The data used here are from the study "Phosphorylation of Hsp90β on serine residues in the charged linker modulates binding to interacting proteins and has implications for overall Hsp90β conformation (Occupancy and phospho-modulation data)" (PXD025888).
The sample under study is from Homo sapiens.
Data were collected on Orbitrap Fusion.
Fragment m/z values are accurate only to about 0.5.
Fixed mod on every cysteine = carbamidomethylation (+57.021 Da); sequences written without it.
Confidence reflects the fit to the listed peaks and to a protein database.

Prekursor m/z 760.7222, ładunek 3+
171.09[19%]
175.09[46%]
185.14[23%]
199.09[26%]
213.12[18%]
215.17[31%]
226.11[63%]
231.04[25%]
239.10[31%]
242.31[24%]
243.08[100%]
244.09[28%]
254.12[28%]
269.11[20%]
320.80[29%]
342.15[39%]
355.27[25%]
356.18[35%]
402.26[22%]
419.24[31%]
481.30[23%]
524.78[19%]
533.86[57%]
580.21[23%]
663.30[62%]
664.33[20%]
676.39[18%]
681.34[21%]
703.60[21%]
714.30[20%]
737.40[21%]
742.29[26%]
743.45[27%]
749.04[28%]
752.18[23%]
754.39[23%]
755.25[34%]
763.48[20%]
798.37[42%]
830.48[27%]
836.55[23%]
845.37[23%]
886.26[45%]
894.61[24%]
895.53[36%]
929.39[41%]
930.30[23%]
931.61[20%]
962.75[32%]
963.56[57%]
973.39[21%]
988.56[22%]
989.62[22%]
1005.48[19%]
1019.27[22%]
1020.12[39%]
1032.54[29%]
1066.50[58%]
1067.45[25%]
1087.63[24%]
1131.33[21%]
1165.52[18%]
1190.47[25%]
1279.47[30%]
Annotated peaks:
254.12	y2 +VK(+8)
355.27	y3 +T
242.31	y4(2+) +Q
798.37	y6 +WE
929.39	y7 +M
1066.50	y8 +H
533.86	y8(2+)
1165.52	y9 +V
830.48	y13(2+)
243.08	b2 +NQ
356.18	b3 +L
742.29	b12(2+)
963.56	b15(2+) +WEQ
215.17	a2
676.39	b11(2+) or b16(3+)
930.30	y7 isotope
1067.45	y8 isotope
Matches:
1. NQLK(+8)EDQDK(+8)VHMWEQTVK(+8), probability 0.99
Chemical formula: C79[13C]18H154N22[15N]6O32S
Precursor error: +0.7 ppm
Protein match: Structural maintenance of chromosomes protein 1A (SMC1A, Q14683)
Location: 826-843
Precursor neutral mass: 2279.145 Da